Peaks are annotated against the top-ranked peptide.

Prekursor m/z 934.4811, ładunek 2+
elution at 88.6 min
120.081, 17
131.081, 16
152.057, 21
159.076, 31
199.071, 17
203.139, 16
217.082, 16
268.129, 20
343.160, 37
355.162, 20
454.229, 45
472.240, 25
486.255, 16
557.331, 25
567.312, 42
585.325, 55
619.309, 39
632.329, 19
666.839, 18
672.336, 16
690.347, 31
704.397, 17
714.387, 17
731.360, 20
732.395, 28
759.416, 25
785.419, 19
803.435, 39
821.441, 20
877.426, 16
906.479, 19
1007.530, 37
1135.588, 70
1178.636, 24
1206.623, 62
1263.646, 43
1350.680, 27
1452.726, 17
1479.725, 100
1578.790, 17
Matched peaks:
y2 +AL	203.139
b3 +IDN	343.160
b6 +IFR	759.416
b7 +F	906.479
b8 +T	1007.530
b9 +Q	1135.588
b10 +A	1206.623
b11 +G	1263.646
b11++	632.329
b12 +S	1350.680
b13 +E	1479.725
b14 +V	1578.790
b12-H2O++	666.839
b13-H2O++	731.360
a10	1178.636
internal SA-CO	131.081
internal SA	159.076
internal SE-H2O	199.071
internal SE	217.082
imm. F	120.081
Best candidate: IDNIFRFTQAGSEVSAL
Match probability: 99%
Competing matches: -
Modified residues: none
Elemental formula: C83H130N22O27
Theoretical neutral mass: 1866.9476 Da
Precursor mass error: +0.0 ppm
Explained intensity: 55%
Bonds covered: 11 of 16
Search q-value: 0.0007
Protein: ATP synthase F(1) complex subunit beta, mitochondrial (ATP5F1B, P06576)
Organism: Homo sapiens

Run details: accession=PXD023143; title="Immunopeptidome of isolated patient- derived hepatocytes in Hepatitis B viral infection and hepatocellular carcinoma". The sample derives from Homo sapiens. The study maps HLA class I peptides presented by primary hepatocytes isolated from liver tissue of patients with HBV infection and/or hepatocellular carcinoma, to find HBV-derived and tumour-associated antigen peptides for immunotherapy. Hepatocytes from tumour-free and tumour tissues were isolated without perfusion, HLA-I complexes were immunoprecipitated, and the eluted peptides were identified by LC-MS/MS. Sample conditions: extract: HLA-I bound peptides (immunoprecipitation). Which protease was used? None; the peptides were measured undigested. The instrument in this experiment was Orbitrap Fusion Lumos; ions were fragmented by HCD.